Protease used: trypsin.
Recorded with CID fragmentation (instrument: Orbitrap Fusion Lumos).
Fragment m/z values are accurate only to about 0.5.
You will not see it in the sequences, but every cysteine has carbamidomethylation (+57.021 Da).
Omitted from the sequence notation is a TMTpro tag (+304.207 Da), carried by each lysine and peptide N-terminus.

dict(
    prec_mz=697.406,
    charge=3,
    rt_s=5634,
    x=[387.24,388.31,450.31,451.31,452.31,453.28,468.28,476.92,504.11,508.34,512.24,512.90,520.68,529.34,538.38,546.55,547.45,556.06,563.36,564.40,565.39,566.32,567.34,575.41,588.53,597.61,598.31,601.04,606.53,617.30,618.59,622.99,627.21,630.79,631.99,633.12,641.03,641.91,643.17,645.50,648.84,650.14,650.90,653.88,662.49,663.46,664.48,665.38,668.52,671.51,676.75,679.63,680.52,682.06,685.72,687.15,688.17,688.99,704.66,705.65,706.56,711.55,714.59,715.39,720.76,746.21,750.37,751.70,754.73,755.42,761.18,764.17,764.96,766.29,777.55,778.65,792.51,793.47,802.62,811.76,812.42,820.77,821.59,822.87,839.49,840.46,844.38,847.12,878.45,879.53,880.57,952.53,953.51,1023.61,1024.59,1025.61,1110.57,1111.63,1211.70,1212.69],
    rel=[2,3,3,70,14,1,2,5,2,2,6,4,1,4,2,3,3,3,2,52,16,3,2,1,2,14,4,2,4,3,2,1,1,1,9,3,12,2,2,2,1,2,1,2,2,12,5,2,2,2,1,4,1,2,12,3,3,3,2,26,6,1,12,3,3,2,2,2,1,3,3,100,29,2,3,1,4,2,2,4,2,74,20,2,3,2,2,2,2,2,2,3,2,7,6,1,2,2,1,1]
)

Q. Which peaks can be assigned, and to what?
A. 764.17 -> b12(2+) | 820.77 -> b13(2+) | 451.31 -> y1 | 564.40 -> y2 | 705.65 -> b11-18(2+) | 565.39 -> y2 M+1 | 597.61 -> b9-18(2+) | 452.31 -> y1 M+1 | 641.03 -> b10-18(2+) | 663.46 -> y3 | 714.59 -> b11(2+) | 1023.61 -> b7 | 512.24 -> b7(2+) | 664.48 -> y3 M+1 | 792.51 -> y4 | 952.53 -> b6 | 839.49 -> b5 | 879.53 -> y5 | 793.47 -> y4 M+1 | 953.51 -> b6 M+1 | 840.46 -> b5 M+1

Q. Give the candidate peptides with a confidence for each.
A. YVGSQLASTSEVLK - 99%

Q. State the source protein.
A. von Willebrand factor (Vwf, Q62935), residues 124 to 137 (not unique: other genes encoding it, 1).